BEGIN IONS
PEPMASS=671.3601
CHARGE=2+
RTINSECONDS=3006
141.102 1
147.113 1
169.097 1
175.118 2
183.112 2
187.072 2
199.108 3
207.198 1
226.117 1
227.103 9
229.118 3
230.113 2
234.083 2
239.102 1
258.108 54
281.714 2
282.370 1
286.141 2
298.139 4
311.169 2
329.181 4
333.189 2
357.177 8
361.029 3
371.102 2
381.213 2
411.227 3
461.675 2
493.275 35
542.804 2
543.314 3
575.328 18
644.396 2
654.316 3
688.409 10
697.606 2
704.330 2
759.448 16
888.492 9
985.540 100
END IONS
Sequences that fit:
  AGEVPEAIGK(+57.02)ASR (favoured)
Identified fragments: 175.12: y1 | 187.07: int GE | 199.11: int PE-CO | 227.10: int PE | 229.12: int EV | 230.11: a3 | 258.11: b3 | 286.14: int GEV | 298.14: int PEA | 329.18: a4 | 333.19: y3 | 357.18: b4 | 411.23: int PEAI | 493.28: y9^2+ | 542.80: y10^2+ | 575.33: y5 | 654.32: b7 | 688.41: y6 | 759.45: y7 | 888.49: y8 | 985.54: y9

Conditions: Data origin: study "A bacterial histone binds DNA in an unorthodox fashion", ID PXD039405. Experimental condition: organism: Bdellovibrio bacteriovorus; material: cells; extract: whole cell extract; method: Q Exactive, HCD, 120 min gradient. The proteins were cleaved with trypsin. Which fragmentation method? HCD.